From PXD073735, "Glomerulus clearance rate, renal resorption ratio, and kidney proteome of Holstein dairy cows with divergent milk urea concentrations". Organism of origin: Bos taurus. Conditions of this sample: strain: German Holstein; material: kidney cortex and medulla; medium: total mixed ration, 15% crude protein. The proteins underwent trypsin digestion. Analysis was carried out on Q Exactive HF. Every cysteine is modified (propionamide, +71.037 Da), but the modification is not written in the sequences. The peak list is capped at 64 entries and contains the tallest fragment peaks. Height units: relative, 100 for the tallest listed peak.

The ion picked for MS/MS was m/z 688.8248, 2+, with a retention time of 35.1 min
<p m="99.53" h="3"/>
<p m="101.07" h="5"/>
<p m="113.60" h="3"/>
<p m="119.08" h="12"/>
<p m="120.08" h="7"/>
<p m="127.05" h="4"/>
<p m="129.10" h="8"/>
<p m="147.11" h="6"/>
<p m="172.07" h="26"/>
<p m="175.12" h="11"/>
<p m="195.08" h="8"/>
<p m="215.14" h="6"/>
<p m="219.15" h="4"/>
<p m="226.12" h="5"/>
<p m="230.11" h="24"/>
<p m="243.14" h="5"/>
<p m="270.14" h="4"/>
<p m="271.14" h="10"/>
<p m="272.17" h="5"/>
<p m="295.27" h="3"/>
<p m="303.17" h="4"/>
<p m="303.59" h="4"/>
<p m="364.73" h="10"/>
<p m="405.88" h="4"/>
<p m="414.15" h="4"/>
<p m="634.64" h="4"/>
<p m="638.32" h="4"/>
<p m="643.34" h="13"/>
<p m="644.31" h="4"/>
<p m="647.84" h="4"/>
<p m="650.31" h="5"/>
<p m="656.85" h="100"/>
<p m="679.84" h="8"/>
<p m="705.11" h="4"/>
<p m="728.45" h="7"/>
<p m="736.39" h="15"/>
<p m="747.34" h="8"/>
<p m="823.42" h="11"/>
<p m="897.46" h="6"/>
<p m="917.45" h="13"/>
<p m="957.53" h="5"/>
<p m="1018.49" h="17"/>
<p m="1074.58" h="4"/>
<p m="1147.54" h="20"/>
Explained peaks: y1 at 175.12 | y2 at 272.17 | y5 at 747.34 | y7 at 917.45 | y8 at 1018.49 | y9 at 1147.54 | b2 at 230.11 | imm. Q at 101.07
Potential peptides:
- TQETGLW(diox)EQPR (confidence 0.85)
Modifications: dioxidation on W7
Chemical formula: C58H89N17O22
Backbone bonds with an ion: 6 of 10
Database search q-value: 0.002